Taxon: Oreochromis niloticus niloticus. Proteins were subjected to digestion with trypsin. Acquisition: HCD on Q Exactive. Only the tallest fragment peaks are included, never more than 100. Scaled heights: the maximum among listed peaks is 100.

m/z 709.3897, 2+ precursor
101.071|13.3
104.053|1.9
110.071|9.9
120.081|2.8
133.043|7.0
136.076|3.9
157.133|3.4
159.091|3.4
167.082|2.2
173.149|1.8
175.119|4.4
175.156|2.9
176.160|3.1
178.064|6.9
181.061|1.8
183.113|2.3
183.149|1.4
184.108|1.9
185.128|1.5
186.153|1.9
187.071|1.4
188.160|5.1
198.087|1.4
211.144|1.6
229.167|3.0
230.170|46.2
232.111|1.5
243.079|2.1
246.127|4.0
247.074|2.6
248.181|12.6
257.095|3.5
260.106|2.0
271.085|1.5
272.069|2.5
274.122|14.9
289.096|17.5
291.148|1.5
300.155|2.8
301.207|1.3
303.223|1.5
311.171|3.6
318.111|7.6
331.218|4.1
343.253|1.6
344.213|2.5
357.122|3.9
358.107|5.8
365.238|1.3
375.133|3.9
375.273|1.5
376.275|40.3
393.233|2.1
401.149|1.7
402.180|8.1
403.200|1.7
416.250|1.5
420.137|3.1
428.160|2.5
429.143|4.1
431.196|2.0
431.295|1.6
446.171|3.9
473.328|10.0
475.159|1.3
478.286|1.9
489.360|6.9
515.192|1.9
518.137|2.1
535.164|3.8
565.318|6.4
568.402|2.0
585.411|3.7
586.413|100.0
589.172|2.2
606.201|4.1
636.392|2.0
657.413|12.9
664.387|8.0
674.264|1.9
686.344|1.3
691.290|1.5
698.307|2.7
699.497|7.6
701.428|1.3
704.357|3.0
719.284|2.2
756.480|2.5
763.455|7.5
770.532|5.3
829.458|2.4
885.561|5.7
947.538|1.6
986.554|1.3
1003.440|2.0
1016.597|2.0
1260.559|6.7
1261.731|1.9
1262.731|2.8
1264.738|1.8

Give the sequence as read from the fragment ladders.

In neutral form, the 2+ precursor at m/z 709.3897 has a mass of 1416.765 Da.

From the C-terminus, the y series, with water plus one proton (19.018) as its origin:
y1 376.275: +357.257 = K(+229.16)
y2 489.360: +113.085 = L/I
y3 586.413: +97.053 = P
y4 699.497: +113.084 = L/I
y5 770.532: +71.035 = A
y6 885.561: +115.029 = D
y7 1016.597: +131.036 = M
Remainder from the last y ion to MH+: 401.18 = an unresolved gap

From a start of one proton (1.007), the b ions read from the N-terminal end:
b2 274.122: +273.115 = a gap that could be C(+57.02) + L/I, or S + W
b3 402.180: +128.058 = Q
b? 719.284: +317.104 = a gap that could be M + W

These steps get as far as [273.115]QMDALPLK(tmt), leaving the gaps open. Each L may be isoleucine.

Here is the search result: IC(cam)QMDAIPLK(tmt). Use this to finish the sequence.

273.115: IC(cam), 273.115 by calculation
Peptide mass: 1416.767 Da (calculated).

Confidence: confident
Explained peaks:
immonium Q: 101.07
immonium M: 104.05
immonium C(cam): 133.04
cleaved tag: 230.17
a2: 246.13
b2: 274.12
int. DAI: 300.16
int. MDA: 318.11
int. QMD: 375.13
y1: 376.28
b3: 402.18
int. C(cam)QM: 420.14
int. MDAI: 431.20
int. QMDA: 446.17
y2: 489.36
int. C(cam)QMD: 535.16
y3-H2O: 568.40
y3: 586.41
a6: 691.29
y4: 699.50
b6: 719.28
y5: 770.53
y6: 885.56
y7: 1016.60